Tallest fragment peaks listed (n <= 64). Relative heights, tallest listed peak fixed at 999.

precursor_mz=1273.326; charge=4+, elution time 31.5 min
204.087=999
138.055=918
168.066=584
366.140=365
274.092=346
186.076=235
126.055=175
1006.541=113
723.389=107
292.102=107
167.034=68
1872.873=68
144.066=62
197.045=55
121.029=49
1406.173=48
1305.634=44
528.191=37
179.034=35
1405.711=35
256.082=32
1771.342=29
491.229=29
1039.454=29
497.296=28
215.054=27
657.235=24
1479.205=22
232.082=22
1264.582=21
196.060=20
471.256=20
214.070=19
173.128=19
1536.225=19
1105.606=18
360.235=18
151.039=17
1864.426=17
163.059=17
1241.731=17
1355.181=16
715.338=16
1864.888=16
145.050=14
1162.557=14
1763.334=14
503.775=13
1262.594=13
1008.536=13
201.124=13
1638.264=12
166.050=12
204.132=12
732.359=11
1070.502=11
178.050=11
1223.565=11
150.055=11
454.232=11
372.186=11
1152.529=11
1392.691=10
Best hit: SLGNVN[+1548.5448]FTVSAEALESQELC[+57.0215]GTEVPSVPEHGRK
Match probability: 90%
Calculated mass: 5089.2603 Da
Bond coverage: 12 of 32
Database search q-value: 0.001
Source protein: Alpha-2-macroglobulin (A2M, P01023)
Position in protein: 864-896
Measured neutral mass: 5089.275 Da
Residues the ladder does not order: S1-L2, G3-N4, S10-E23, P25-V27, P28-E29, G31-K33
Fragment annotation:
204.087 → ox HexNAc
138.055 → ox HexNAc fragment
168.066 → ox HexNAc-2H2O
366.140 → ox HexHexNAc
274.092 → ox NeuAc-H2O
186.076 → ox HexNAc-H2O
1006.541 → y9+
723.389 → y6+
292.102 → ox NeuAc
1872.873 → Y1++
144.066 → ox HexNAc fragment
1305.634 → y24++
528.191 → ox Hex2HexNAc
1405.711 → y26++
1771.342 → Y0++
497.296 → y4+
657.235 → ox HexHexNAcNeuAc
1479.205 → y27++
471.256 → b5+
173.128 → a2+
1536.225 → y28++
1105.606 → y10+
360.235 → y3+
1355.181 → y25++
715.338 → b7-NH3+
503.775 → y9++
201.124 → b2+
732.359 → b7+
454.232 → b5-NH3+
372.186 → b4+

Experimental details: The sample under study is from Homo sapiens. Experimental condition: material: serum; clinical group: HLA-conferred type 1 diabetes risk. The digest was prepared with trypsin. Tandem mass spectra were obtained on Q Exactive HF by means of HCD fragmentation.